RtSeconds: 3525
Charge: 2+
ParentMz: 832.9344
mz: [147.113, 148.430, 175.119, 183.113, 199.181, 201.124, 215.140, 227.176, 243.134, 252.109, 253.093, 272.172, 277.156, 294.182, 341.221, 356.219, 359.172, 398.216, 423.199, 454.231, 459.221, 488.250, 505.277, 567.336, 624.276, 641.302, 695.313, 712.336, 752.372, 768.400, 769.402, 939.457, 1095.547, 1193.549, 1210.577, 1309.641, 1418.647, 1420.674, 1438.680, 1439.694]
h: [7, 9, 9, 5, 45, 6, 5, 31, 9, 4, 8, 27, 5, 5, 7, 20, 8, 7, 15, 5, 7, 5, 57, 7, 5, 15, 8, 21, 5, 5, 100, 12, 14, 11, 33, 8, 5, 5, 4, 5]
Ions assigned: y1 +K (147.113) | y3 +NH (398.216) | y5 +NE (641.302) | y6 +A (712.336) | y8 +NI (939.457) | y10 +GV (1095.547) | y11 +N[+0.9840] (1210.577) | y12 +V (1309.641) | y13 +E (1438.680) | b2 +II (227.176) | b3 +E (356.219) | y5-NH3 (624.276) | y6-NH3 (695.313) | y11-NH3 (1193.549) | y13-H2O (1420.674) | a2 (199.181) | internal-IE-CO (215.140) | internal-IE (243.134) | internal-NH (252.109) | y13 13C (1439.694)
First choice: IIEVN[+0.9840]GVNIANENHK
Match confidence: 0.99
Modifications: deamidation on N5; Calculated mass: 1663.8529 Da; Mass error: +0.8 ppm; Share of listed intensity explained: 47%; Bond coverage: 9 of 14; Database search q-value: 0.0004; Protein: PDZ domain-containing protein (g.39422, A0A1B6H1L5); Location: 61-75; Residues whose order the peaks leave open: G6-V7, N8-I9, N11-E12, N13-H14

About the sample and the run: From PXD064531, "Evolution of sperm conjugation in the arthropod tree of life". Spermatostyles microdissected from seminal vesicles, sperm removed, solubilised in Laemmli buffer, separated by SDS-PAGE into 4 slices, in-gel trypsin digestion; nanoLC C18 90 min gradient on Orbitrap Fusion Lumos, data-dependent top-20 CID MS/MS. The sample: organism: Cuerna striata; material: spermatostyles (pooled from several males); extract: SDS-PAGE gel slice, in-gel tryptic digest; fraction: gel slice 3. Digest: trypsin. Tandem mass spectra were obtained on Orbitrap Fusion Lumos.